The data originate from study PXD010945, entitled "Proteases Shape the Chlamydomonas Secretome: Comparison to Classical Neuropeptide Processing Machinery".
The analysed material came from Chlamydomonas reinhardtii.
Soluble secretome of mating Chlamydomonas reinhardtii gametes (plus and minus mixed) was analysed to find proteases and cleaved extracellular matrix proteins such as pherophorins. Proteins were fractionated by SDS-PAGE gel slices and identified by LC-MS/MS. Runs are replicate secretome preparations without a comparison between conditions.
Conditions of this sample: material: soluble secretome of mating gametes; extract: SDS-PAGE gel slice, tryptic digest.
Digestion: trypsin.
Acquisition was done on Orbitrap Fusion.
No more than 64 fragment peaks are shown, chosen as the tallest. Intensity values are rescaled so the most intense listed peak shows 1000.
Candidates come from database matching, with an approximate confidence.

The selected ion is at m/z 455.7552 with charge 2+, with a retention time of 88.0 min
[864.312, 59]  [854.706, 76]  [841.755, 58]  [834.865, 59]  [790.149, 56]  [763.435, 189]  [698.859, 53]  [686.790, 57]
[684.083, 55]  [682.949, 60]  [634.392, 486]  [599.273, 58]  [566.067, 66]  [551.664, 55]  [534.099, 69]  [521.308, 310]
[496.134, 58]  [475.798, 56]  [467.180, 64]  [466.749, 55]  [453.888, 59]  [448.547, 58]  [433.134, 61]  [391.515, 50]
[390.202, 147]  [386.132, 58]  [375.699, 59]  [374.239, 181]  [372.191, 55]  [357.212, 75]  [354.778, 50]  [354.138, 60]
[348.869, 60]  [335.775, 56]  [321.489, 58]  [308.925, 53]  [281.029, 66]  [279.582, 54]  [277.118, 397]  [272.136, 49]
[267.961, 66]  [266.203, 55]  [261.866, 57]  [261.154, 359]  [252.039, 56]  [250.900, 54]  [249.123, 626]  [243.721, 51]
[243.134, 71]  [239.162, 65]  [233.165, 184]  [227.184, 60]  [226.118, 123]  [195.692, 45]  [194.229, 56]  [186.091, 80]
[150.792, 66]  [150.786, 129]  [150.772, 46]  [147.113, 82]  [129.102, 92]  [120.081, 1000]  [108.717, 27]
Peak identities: 147.113 -> y1 +K, 261.154 -> y2 +N, 374.239 -> y3 +I, 521.308 -> y4 +F, 634.392 -> y5 +L, 763.435 -> y6 +E, 277.118 -> b2 +FE, 390.202 -> b3 +L, 129.102 -> y1-H2O, 357.212 -> y3-NH3, 372.191 -> b3-H2O, 249.123 -> a2, 243.134 -> EL internal, 120.081 -> imm(F)
Hits: {"FELFINK": "99%"}
Mods: none
Precursor error: -0.2 ppm
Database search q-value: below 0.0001
Protein: Lysine--tRNA ligase (CHLRE_03g160500v5, A8J7C8)
Organism: Chlamydomonas reinhardtii
Measured neutral mass: 909.496 Da
Stretches of unproven order: none